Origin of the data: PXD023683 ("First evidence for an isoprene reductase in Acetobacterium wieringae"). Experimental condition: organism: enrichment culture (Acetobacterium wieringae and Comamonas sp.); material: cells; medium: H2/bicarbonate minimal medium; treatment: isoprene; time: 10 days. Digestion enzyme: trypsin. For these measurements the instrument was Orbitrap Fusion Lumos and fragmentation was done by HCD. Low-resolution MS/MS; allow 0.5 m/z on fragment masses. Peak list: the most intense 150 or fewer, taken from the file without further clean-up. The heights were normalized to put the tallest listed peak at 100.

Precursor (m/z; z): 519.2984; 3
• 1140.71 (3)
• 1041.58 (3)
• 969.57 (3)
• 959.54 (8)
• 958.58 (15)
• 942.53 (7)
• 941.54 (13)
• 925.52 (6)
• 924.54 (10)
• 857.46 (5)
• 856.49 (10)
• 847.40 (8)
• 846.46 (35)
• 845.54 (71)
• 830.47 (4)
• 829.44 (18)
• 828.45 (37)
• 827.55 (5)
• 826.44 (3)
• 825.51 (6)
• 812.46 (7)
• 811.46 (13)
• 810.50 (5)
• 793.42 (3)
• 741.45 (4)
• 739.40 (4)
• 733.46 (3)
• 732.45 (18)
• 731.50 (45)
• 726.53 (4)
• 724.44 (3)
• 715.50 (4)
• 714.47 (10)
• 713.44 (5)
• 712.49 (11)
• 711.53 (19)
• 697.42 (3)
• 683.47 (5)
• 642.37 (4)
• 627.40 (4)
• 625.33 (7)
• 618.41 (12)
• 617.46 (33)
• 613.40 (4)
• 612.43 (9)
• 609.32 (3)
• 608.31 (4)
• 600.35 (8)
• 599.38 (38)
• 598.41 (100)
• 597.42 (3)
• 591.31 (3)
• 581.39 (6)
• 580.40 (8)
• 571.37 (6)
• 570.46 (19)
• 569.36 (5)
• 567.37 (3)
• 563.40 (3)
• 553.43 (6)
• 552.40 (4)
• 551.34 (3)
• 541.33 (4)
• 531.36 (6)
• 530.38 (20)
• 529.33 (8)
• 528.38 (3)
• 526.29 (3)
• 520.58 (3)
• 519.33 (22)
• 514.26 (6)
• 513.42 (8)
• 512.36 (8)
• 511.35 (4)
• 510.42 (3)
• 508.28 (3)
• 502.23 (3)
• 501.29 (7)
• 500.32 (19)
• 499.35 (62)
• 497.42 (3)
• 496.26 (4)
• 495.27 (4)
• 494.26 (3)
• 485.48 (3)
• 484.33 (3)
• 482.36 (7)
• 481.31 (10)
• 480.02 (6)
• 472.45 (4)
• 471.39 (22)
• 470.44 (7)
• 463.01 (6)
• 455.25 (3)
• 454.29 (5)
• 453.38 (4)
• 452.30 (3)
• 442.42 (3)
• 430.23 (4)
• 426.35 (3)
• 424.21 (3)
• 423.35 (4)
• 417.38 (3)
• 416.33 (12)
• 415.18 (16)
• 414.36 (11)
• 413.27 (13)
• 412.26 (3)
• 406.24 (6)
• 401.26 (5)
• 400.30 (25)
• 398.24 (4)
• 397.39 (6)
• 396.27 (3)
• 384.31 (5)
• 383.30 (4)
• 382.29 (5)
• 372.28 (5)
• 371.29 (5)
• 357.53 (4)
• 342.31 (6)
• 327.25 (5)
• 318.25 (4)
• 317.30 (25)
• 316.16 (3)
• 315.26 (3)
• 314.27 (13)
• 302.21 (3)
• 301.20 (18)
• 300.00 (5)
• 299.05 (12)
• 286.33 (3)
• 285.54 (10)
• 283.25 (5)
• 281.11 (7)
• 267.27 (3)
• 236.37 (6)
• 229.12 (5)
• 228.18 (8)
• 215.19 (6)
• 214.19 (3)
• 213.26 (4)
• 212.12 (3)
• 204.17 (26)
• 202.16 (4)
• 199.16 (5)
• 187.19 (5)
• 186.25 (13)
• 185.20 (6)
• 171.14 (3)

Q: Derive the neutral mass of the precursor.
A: The value is 1554.873 Da, the product of (m/z − 1.00728) and 3.

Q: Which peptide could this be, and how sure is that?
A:
1. GKDVVVINNSNVLGK (confident, 99%)

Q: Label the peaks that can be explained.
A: 186.25 (b2) | 204.17 (y2) | 301.20 (b3) | 317.30 (y3) | 400.30 (b4) | 401.26 (b4 M+1) | 413.27 (b8^2+) | 416.33 (y4) | 417.38 (y4 M+1) | 471.39 (a5 or y9-NH3^2+) | 481.31 (b5-H2O) | 499.35 (b5) | 500.32 (b5 M+1) | 530.38 (y5) | 531.36 (y5 M+1) | 598.41 (b6) | 599.38 (b6 M+1) | 617.46 (y6) | 618.41 (y6 M+1) | 711.53 (b7) | 712.49 (b7 M+1) | 714.47 (y7-NH3) | 715.50 (y7-NH3 M+1) | 731.50 (y7) | 732.45 (y7 M+1) | 825.51 (b8) | 826.44 (b8 M+1) | 828.45 (y8-NH3) | 829.44 (y8-NH3 M+1) | 845.54 (y8) | 846.46 (y8 M+1) | 941.54 (y9-NH3) | 942.53 (y9-NH3 M+1) | 958.58 (y9) | 959.54 (y9 M+1) | 1140.71 (b11)

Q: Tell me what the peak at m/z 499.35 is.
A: Peak m/z 499.35 -> b5: the first 5 residues (GKDVV), charge 1+.

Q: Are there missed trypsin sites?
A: 1, on the C-terminal side of K2.

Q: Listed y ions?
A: y2, y3, y4, y5, y6, y7, y8 and y9.

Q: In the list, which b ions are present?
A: b2, b3, b4, b5, b6, b7, b8 and b11.